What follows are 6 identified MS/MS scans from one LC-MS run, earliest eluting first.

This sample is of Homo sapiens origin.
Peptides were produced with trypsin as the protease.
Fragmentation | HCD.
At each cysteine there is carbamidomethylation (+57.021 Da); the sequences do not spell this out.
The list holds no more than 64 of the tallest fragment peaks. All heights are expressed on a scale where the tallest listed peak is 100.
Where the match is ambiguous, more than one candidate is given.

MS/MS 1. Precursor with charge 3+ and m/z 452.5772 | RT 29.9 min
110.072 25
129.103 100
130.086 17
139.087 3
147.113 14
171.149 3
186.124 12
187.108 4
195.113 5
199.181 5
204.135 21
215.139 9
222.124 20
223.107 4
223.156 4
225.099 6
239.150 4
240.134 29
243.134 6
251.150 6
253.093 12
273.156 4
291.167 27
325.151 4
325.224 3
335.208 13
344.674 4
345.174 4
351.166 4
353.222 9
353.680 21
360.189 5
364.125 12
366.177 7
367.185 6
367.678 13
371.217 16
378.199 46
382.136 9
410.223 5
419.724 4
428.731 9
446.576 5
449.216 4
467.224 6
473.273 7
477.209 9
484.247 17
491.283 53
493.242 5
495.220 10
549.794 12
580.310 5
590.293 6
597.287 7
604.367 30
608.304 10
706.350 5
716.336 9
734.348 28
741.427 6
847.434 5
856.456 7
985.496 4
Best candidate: Q[+0.9840]KIEDHLLSSGK (99%)
Elemental formula: C58H98N16O21
Matched intensity: 79%
Source protein: Tumor necrosis factor receptor superfamily member 10B (TNFRSF10B, O14763)
Residues: 416-427
Precursor neutral mass: 1354.710 Da
Order not shown by the fragments: Q1-K2
Peak labels: 110.072 = imm H, 129.103 = y(1)-H2O, 130.086 = y(1)-NH3, 147.113 = y(1), 186.124 = y(2)-H2O, 187.108 = y(2)-NH3, 204.135 = y(2), 215.139 = int IE-CO, 223.156 = int HL-CO, 225.099 = int DH-CO, 240.134 = b(2)-H2O, 243.134 = int IE, 251.150 = int HL, 253.093 = int DH, 273.156 = y(3)-H2O, 291.167 = y(3), 353.222 = b(3)-H2O, 360.189 = y(4)-H2O, 364.125 = int EDH-H2O, 366.177 = int DHL, 367.678 = b(6)-H2O^2+, 371.217 = y(7)^2+, 378.199 = y(4), 382.136 = int EDH, 419.724 = y(8)-H2O^2+, 428.731 = y(8)^2+, 446.576 = parent-H2O^3+, 473.273 = y(5)-H2O, 484.247 = y(9)-H2O^2+, 491.283 = y(5), 495.220 = int IEDH, 549.794 = y(10)^2+, 597.287 = b(5)-H2O, 604.367 = y(6), 734.348 = b(6)-H2O, 741.427 = y(7), 847.434 = b(7)-H2O, 856.456 = y(8), 985.496 = y(9)

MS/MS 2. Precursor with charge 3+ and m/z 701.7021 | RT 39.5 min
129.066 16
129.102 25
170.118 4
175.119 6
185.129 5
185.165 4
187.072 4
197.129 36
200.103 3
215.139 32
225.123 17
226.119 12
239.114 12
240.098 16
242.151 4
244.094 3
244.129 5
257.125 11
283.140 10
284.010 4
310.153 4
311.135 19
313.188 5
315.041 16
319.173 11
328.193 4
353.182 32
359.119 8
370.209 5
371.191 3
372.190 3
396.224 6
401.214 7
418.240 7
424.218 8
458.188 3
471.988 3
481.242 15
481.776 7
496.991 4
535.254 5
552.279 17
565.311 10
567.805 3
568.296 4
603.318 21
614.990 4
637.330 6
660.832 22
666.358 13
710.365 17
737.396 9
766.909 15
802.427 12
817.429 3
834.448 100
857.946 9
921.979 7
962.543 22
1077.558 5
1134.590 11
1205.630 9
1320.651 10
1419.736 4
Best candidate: EIQQALVDAGDKPATFVGSR picked at isotope +1 (90%)
Elemental formula: C91H148N26O31
Matched intensity: 71%
Source protein: Ufm1-specific protease 2 (UFSP2, Q9NUQ7)
Residues: 329-348
Precursor neutral mass: 2102.084 Da (M+1 peak)
Order not shown by the fragments: E1-Q3, G10-D11, G18-S19
Peak labels: 129.066 = int AG, 175.119 = y(1), 185.129 = int AL, 187.072 = int DA, 200.103 = int QA, 215.139 = a(2), 225.123 = b(2)-H2O, 242.151 = int IQ, 244.094 = int DAG, 244.129 = int DK, 257.125 = int QQ, 313.188 = int QAL, 319.173 = y(3), 353.182 = b(3)-H2O, 359.119 = int DAGD, 370.209 = int IQQ, 371.191 = b(3), 372.190 = int AGDK, 401.214 = y(4)-NH3, 418.240 = y(4), 481.242 = b(4)-H2O, 481.776 = y(9)^2+, 552.279 = b(5)-H2O, 565.311 = y(5), 567.805 = y(11)^2+, 603.318 = y(12)^2+, 660.832 = y(13)^2+, 666.358 = y(6), 710.365 = y(14)^2+, 737.396 = y(7), 766.909 = y(15)^2+, 802.427 = y(16)^2+, 817.429 = y(8)-NH3, 834.448 = y(8), 857.946 = y(17)-NH3^2+, 921.979 = y(18)-NH3^2+, 962.543 = y(9), 1134.590 = y(11), 1205.630 = y(12), 1320.651 = y(13), 1419.736 = y(14)

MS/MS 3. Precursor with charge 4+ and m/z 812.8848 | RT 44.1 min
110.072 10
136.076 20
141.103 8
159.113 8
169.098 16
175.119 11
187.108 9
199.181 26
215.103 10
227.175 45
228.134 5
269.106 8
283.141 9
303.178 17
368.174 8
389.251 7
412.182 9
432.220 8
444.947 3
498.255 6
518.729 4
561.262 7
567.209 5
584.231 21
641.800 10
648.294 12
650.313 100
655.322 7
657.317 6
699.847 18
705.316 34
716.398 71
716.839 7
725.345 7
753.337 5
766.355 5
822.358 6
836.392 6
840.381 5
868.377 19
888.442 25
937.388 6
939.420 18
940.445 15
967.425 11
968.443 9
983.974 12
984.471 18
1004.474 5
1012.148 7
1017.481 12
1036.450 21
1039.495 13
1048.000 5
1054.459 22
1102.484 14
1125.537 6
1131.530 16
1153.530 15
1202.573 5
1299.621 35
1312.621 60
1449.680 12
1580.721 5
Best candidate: VDSGYRSAMSVQSSLVMHPIYAYGSEEQR picked at isotope +1 (90%)
Elemental formula: C139H215N39O47S2
Matched intensity: 48%
Source protein: Glutaryl-CoA dehydrogenase, mitochondrial (GCDH, Q92947)
Residues: 133-161
Precursor neutral mass: 3247.510 Da (M+1 peak)
Order not shown by the fragments: V1-D2, S3-A8, S14-L15, P19-I20
Peak labels: 110.072 = imm H, 136.076 = imm Y, 175.119 = y(1), 187.108 = a(2), 215.103 = b(2), 228.134 = int VQ, 269.106 = int MH, 303.178 = y(2), 368.174 = int VMH, 432.220 = y(3), 518.729 = b(10)-H2O^2+, 561.262 = y(4), 648.294 = y(5), 705.316 = y(6), 716.839 = y(12)-NH3^2+, 725.345 = y(12)^2+, 836.392 = b(8), 840.381 = y(14)^2+, 868.377 = y(7), 939.420 = y(8), 940.445 = y(16)^2+, 967.425 = b(9), 968.443 = b(18)^2+, 983.974 = y(17)^2+, 984.471 = y(17)^2+ 13C, 1036.450 = b(10)-H2O, 1039.495 = y(18)-NH3^2+, 1048.000 = y(18)^2+, 1054.459 = b(10), 1102.484 = y(9), 1125.537 = a(11), 1153.530 = b(11), 1312.621 = y(11), 1449.680 = y(12), 1580.721 = y(13)

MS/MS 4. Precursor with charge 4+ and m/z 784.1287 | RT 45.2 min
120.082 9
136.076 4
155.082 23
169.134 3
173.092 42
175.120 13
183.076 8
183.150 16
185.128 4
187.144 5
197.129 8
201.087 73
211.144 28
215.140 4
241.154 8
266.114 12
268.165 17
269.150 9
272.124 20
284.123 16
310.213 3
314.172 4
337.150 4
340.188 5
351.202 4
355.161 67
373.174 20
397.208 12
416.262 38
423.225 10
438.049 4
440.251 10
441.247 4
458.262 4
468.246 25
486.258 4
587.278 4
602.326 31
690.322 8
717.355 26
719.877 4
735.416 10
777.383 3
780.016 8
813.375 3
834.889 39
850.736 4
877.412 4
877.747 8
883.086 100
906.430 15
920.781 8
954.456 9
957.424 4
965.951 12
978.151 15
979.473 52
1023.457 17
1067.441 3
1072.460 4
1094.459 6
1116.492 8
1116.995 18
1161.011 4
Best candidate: AEATIPLVPGRDEDFVGRDDFDDADQLR picked at isotope +1 (90%)
Elemental formula: C134H206N38O49
Matched intensity: 68%
Source protein: NEDD4 family-interacting protein 1 (NDFIP1, Q9BT67)
Residues: 84-111
Precursor neutral mass: 3132.486 Da (M+1 peak)
Order not shown by the fragments: A1-E2, L7-V8, P9-D14, F15-D22, A24-D25, Q26-L27
Peak labels: 120.082 = imm F, 155.082 = int PG, 169.134 = int VP-CO, 173.092 = a(2), 175.120 = y(1), 183.076 = b(2)-H2O, 183.150 = int IP-CO, 187.144 = int TI-CO, 197.129 = int VP, 201.087 = b(2), 211.144 = int IP, 215.140 = int TI, 272.124 = b(3), 310.213 = int PLV, 355.161 = b(4)-H2O, 373.174 = b(4), 416.262 = y(3), 458.262 = a(5), 468.246 = b(5)-H2O, 486.258 = b(5), 602.326 = y(5), 717.355 = y(6), 780.016 = y(20)^3+, 834.889 = y(14)^2+, 850.736 = y(22)^3+, 883.086 = y(23)^3+, 920.781 = y(24)^3+, 954.456 = y(25)^3+, 978.151 = y(26)^3+, 1161.011 = y(20)-NH3^2+

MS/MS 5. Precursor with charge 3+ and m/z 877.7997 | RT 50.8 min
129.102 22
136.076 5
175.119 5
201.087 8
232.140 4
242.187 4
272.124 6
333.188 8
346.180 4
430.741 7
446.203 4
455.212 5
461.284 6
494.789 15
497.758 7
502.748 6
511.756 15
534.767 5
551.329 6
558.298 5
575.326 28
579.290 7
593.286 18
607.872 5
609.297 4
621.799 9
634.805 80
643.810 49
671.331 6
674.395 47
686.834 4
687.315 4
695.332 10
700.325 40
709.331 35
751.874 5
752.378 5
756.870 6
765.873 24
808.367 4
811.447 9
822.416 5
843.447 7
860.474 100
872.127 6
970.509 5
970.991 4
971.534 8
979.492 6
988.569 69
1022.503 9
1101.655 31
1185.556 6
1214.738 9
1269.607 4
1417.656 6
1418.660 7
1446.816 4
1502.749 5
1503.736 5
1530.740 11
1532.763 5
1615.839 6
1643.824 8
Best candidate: AEAAGHRDTLYTMLIKWVNKTGR (99%)
Elemental formula: C116H187N35O33S
Matched intensity: 85%
Source protein: Tumor necrosis factor receptor superfamily member 10B (TNFRSF10B, O14763)
Residues: 373-395
Precursor neutral mass: 2630.377 Da
Order not shown by the fragments: A1-E2, A4-D8
Peak labels: 136.076 = imm Y, 175.119 = y(1), 201.087 = b(2), 232.140 = y(2), 242.187 = int IK, 272.124 = b(3), 333.188 = y(3), 346.180 = int TML, 430.741 = y(7)^2+, 446.203 = b(9)-H2O^2+, 455.212 = b(9)^2+, 461.284 = y(4), 494.789 = y(8)^2+, 502.748 = b(10)-H2O^2+, 511.756 = b(10)^2+, 551.329 = y(9)^2+, 558.298 = y(5)-NH3, 575.326 = y(5), 593.286 = b(11)^2+, 607.872 = y(10)^2+, 634.805 = b(12)-H2O^2+, 643.810 = b(12)^2+, 674.395 = y(6), 700.325 = b(13)-H2O^2+, 709.331 = b(13)^2+, 756.870 = b(14)-H2O^2+, 765.873 = b(14)^2+, 808.367 = b(8), 822.416 = b(15)^2+, 843.447 = y(7)-NH3, 860.474 = y(7), 872.127 = parent-NH3^3+, 970.991 = b(17)-NH3^2+, 971.534 = y(8)-NH3, 988.569 = y(8), 1022.503 = b(10), 1101.655 = y(9), 1185.556 = b(11), 1214.738 = y(10), 1417.656 = b(13), 1418.660 = b(13) 13C, 1446.816 = y(12), 1502.749 = a(14), 1530.740 = b(14), 1643.824 = b(15)

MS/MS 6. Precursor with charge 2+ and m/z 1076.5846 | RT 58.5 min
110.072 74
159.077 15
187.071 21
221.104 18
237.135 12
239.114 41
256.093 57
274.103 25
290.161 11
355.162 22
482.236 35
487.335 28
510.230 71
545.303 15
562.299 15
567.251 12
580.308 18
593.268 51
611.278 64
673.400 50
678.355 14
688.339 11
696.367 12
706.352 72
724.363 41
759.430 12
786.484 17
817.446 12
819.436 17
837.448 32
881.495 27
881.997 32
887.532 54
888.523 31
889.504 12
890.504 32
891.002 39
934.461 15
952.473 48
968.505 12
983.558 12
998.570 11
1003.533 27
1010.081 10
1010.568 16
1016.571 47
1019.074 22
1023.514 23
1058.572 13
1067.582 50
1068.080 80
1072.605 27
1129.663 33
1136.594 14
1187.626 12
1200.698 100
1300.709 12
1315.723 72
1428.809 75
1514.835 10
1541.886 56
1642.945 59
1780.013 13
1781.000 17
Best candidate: DASVHTLLDALETLGERLAK (99%)
Elemental formula: C93H158N26O32
Matched intensity: 86%
Source protein: Tumor necrosis factor receptor superfamily member 10B (TNFRSF10B, O14763)
Residues: 396-415
Precursor neutral mass: 2151.155 Da
Order not shown by the fragments: G15-E16, R17-A19
Peak labels: 110.072 = imm H, 159.077 = a(2), 187.071 = b(2), 221.104 = int HT-H2O, 237.135 = int VH, 239.114 = int HT, 256.093 = b(3)-H2O, 274.103 = b(3), 355.162 = b(4)-H2O, 482.236 = a(5), 487.335 = y(4), 510.230 = b(5), 593.268 = b(6)-H2O, 611.278 = b(6), 673.400 = y(6), 696.367 = a(7), 706.352 = b(7)-H2O, 724.363 = b(7), 786.484 = y(7), 819.436 = b(8)-H2O, 837.448 = b(8), 881.495 = y(16)-H2O^2+, 881.997 = y(16)-NH3^2+, 887.532 = y(8), 890.504 = y(16)^2+, 891.002 = y(16)^2+ 13C, 934.461 = b(9)-H2O, 952.473 = b(9), 983.558 = y(18)^2+, 998.570 = y(9)-H2O, 1003.533 = b(19)^2+, 1010.568 = y(19)-NH3^2+, 1016.571 = y(9), 1019.074 = y(19)^2+, 1023.514 = b(10), 1067.582 = parent-H2O^2+, 1068.080 = parent-NH3^2+, 1129.663 = y(10), 1136.594 = b(11), 1200.698 = y(11), 1315.723 = y(12), 1428.809 = y(13), 1541.886 = y(14), 1642.945 = y(15), 1780.013 = y(16)